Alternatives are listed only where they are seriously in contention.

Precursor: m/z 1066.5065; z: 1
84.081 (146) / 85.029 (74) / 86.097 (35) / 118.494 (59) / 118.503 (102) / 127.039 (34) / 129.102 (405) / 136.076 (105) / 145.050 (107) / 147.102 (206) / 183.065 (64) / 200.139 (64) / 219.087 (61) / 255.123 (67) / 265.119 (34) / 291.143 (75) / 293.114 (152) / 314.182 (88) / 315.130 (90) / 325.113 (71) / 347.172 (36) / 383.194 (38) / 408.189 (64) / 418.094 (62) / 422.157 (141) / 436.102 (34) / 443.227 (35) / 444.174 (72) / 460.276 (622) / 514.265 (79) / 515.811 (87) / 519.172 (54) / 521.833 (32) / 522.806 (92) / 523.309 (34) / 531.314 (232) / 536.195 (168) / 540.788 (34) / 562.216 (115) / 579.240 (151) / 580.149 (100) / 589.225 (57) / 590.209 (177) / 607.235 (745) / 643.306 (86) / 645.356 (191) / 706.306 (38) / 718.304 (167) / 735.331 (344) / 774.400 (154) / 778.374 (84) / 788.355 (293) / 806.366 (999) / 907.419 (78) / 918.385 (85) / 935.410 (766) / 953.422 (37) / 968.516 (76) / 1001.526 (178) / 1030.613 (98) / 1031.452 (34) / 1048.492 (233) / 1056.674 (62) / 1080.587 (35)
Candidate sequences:
  YEENAKAEL 0.99
Modifications: none; Molecular formula: C46H71N11O18; Monoisotopic mass: 1065.4979 Da; Mass error: +1.3 ppm; Share of listed intensity explained: 70%; Bonds covered: 7 of 8; From protein: BBSome complex member BBS2 (BBS2, Q9BXC9); Location: 355-363; Organism: Homo sapiens; Measured neutral mass: 1065.499 Da; Order not shown by the fragments: Y1-E2
Peak labels: K-NH3 immonium (84.081), L/I immonium (86.097), Y immonium (136.076), internal AK (200.139), a2+ (265.119), b2+ (293.114), internal NAK (314.182), internal ENA (315.130), b3+ (422.157), internal ENAK (443.227), internal EENA (444.174), y4+ (460.276), b4-NH3+ (519.172), y5+ (531.314), b4+ (536.195), a5+ (579.240), b5-H2O+ (589.225), b5-NH3+ (590.209), b5+ (607.235), y6+ (645.356), b6-NH3+ (718.304), b6+ (735.331), y7+ (774.400), a7+ (778.374), b7-H2O+ (788.355), b7+ (806.366), a8+ (907.419), b8-NH3+ (918.385), b8+ (935.410), precursor-H2O+ (1048.492)

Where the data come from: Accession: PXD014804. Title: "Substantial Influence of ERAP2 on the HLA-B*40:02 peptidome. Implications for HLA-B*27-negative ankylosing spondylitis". Source organism: Homo sapiens. Conditions of this sample: strain: HMy2.C1R transfected with HLA-B*40:02; material: B lymphoblastoid cells; extract: HLA class I-bound peptides (W6/32 immunoaffinity, acid elution). Sample preparation did not include digestion with a protease. Run on Q Exactive, fragmented with HCD.